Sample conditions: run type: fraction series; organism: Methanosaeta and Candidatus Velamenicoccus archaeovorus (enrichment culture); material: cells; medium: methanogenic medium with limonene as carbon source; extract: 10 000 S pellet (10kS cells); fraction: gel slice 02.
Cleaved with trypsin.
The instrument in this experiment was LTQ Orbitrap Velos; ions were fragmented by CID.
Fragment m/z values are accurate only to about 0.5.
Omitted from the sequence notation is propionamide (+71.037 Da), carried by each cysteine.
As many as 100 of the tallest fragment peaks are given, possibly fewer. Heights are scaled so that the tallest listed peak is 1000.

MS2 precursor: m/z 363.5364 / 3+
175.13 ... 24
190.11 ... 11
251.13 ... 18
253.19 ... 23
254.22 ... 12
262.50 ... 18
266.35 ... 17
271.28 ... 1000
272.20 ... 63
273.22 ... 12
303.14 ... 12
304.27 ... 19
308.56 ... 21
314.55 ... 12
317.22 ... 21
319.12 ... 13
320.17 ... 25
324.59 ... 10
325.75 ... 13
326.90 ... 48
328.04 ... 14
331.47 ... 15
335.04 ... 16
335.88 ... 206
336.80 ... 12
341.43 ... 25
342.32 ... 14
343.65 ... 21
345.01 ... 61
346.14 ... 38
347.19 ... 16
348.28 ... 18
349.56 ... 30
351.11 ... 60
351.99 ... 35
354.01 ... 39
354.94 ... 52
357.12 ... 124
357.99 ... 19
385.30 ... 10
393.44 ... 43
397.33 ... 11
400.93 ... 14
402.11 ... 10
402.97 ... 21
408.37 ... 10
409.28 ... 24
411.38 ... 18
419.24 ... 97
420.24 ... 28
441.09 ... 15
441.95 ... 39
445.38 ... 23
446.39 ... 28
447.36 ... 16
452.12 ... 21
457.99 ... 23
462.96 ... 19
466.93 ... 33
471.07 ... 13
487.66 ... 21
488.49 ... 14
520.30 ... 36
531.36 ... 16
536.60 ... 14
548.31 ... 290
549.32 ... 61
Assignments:
175.13	y1
271.28	y4²⁺
335.88	y5²⁺
419.24	b3
548.31	b4
420.24	b3 M+1
549.32	b4 M+1
Call: FRDELRPR (prob. 0.99)
Elemental formula: C47H77N17O13
Theoretical neutral mass: 1087.5887 Da
Precursor mass error: -1.2 ppm
Explained intensity: 54%
Bonds covered: 3 of 7
Observed mass: 1087.587 Da